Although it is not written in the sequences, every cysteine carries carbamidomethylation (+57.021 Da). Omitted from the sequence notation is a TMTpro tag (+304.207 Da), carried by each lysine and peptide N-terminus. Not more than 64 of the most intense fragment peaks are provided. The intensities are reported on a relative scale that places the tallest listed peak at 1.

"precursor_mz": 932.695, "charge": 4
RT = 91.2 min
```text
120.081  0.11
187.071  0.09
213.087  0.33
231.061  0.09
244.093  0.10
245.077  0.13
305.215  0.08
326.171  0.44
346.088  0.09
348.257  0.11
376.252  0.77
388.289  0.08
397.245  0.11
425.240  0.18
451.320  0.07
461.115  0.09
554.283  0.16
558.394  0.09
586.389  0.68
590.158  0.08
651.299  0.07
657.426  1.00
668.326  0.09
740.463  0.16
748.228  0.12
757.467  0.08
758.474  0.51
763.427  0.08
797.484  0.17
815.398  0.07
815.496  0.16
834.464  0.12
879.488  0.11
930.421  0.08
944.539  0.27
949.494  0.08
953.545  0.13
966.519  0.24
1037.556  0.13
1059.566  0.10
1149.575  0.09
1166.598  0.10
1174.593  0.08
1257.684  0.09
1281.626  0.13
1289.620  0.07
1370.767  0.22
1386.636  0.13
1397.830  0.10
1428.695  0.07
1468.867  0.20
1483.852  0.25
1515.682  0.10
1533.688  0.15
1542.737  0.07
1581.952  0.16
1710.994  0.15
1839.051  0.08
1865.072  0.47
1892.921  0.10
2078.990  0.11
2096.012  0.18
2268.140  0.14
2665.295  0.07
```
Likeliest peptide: APLATGEDDDDEVPDLVENFDEASKNEAN (0.98)
Chemical formula: C145[13C]14H245N35[15N]4O63 | Explained intensity: 72% | Neutral mass: 3726.751 Da
Interpreted peaks:
120.08  F immonium
187.07  y2-NH3
213.09  PD internal
231.06  DD internal
244.09  EN internal
245.08  ED internal
305.22  cleaved tag
326.17  EVP internal
346.09  DDD internal
348.26  a1
376.25  b1
425.24  VPDL internal
461.12  DDDD internal
554.28  PDLVE internal
558.39  a3
586.39  b3
657.43  b4
668.33  PDLVEN internal
740.46  b5-H2O
758.47  b5
763.43  SKNE internal
797.48  b6-H2O
815.50  b6
879.49  y5
944.54  b7
949.49  y6-NH3
966.52  y6
1037.56  y7
1059.57  b8
1149.58  y8-NH3
1166.60  y8
1174.59  b9
1281.63  y9
1289.62  b10
1386.64  b11-H2O
1428.70  y10
1515.68  b12-H2O
1533.69  b12
1542.74  y11
2078.99  y16-NH3
2096.01  y16

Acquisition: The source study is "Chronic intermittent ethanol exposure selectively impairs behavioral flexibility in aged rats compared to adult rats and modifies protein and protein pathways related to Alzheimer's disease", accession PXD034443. Biological source: Rattus norvegicus. Conditions of this sample: material: hippocampus; time: aged (70 weeks old at start); tmt mix: ethanol gavage and water gavage rats; fraction: 4. Digestion protease: trypsin. MS used: Q Exactive HF.